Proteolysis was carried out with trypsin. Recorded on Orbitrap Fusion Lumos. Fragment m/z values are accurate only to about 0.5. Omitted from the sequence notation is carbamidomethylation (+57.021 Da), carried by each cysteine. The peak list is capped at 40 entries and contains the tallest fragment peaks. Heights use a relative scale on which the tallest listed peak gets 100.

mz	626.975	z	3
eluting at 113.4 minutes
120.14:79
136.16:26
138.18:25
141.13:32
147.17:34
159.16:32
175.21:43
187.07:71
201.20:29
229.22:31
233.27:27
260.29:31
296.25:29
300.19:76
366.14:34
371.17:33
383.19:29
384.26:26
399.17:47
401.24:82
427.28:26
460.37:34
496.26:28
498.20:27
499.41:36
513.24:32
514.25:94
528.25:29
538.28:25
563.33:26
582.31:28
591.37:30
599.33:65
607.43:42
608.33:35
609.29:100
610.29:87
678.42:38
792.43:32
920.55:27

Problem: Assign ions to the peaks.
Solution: 147.17 (y1 +K), 260.29 (y2 +L), 460.37 (y4 +SL), 607.43 (y5 +F), 678.42 (y6 +A), 792.43 (y7 +N), 920.55 (y8 +Q), 187.07 (b2 +AD), 300.19 (b3 +L), 159.16 (a2), 120.14 (imm F)

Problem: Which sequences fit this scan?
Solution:
* ADLFAM[Oxidation]FM[Oxidation]QNAFSLLK [confident]

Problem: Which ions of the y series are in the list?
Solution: y1, y2, y4, y5, y6, y7 and y8.

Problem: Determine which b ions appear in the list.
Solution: b2 and b3.

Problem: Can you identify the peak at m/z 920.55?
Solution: You are looking at y8 at m/z 920.55, which corresponds to the last 8 residues (QNAFSLLK), charge 1+.